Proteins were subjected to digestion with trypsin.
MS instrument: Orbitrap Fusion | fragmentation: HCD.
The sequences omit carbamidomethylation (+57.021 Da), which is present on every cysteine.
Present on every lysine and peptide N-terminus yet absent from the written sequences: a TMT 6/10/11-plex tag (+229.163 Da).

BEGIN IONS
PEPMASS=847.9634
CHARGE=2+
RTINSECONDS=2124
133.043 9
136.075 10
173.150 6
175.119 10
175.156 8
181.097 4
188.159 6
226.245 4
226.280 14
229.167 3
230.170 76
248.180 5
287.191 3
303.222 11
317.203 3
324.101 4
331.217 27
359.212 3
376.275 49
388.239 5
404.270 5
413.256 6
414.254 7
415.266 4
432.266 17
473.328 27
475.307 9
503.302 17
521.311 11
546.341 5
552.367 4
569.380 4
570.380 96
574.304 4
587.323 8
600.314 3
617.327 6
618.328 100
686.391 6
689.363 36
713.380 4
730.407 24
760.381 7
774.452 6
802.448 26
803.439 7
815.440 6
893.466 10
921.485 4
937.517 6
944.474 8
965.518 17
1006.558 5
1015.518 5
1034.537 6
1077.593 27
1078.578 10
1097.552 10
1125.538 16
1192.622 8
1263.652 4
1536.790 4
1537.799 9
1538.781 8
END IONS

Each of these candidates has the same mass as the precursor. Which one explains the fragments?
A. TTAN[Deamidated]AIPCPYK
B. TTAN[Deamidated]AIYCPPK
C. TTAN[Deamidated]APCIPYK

The answer is B, TTAN[Deamidated]AIYCPPK.

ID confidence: firm
Fragment annotation: 133.043 = imm C(cam) | 136.075 = imm Y | 230.170 = tag ion | 303.222 = a1 | 324.101 = internal-YC | 331.217 = b1 | 376.275 = y1 | 404.270 = a2 | 414.254 = b2-H2O | 432.266 = b2 | 473.328 = y2 | 475.307 = a3 | 503.302 = b3 | 552.367 = y3-H2O | 570.380 = y3 | 600.314 = b4-H2O | 618.328 = b4 | 689.363 = b5 | 713.380 = y4-NH3 | 730.407 = y4 | 774.452 = a6 | 802.448 = b6 | 893.466 = y5 | 937.517 = a7 | 965.518 = b7 | 1006.558 = y6 | 1077.593 = y7 | 1097.552 = a8 | 1125.538 = b8 | 1192.622 = y8 | 1263.652 = y9